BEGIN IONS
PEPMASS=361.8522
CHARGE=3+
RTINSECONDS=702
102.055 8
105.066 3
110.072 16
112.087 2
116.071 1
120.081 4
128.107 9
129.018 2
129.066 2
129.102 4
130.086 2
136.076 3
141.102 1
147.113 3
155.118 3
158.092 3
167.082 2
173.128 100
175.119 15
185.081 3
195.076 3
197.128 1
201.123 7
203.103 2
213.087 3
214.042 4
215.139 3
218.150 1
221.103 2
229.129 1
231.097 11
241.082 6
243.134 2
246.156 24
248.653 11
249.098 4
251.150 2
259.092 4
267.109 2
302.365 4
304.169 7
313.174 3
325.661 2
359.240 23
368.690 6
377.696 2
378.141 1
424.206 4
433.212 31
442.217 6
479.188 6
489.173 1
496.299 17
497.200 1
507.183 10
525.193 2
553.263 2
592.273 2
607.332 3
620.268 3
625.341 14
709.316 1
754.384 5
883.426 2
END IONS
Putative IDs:
- SIEEEHLAR (99%)
Modified residues: none
Chemical formula: C45H74N14O17
Theoretical neutral mass: 1082.5356 Da
Explained intensity: 78%
Cleavages seen: 7 of 8
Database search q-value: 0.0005
Protein: DNA-directed RNA polymerase subunit beta (rpoB, O86094)
Observed mass: 1082.535 Da
Order not fixed by the main ion series: S1-I2
Peak labels: 173.128 (a2); 433.212 (y7-H2O²⁺); 246.156 (y2); 359.240 (y3); 496.299 (y4); 110.072 (imm(H)); 175.119 (y1); 625.341 (y5); 231.097 (internal EE-CO); 248.653 (y4²⁺); 102.055 (imm(E)); 201.123 (b2); 304.169 (y5-H2O²⁺); 442.217 (y7²⁺); 241.082 (internal EE-H2O); 368.690 (y6-H2O²⁺); 754.384 (y6); 259.092 (internal EE); 249.098 (internal EH-H2O); 215.139 (internal IE-CO); 313.174 (y5²⁺); 607.332 (y5-H2O); 158.092 (y1-NH3); 267.109 (internal EH); 243.134 (internal IE); 883.426 (y7); 525.193 (internal EEEH); 377.696 (y6²⁺); 251.150 (internal HL); 112.087 (imm(R-NH3)); 229.129 (y2-NH3)

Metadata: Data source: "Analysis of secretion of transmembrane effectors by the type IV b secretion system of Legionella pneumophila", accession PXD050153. The sample under study is from Legionella pneumophila. For digestion, trypsin was used. Instrument = Q Exactive; fragmentation = HCD.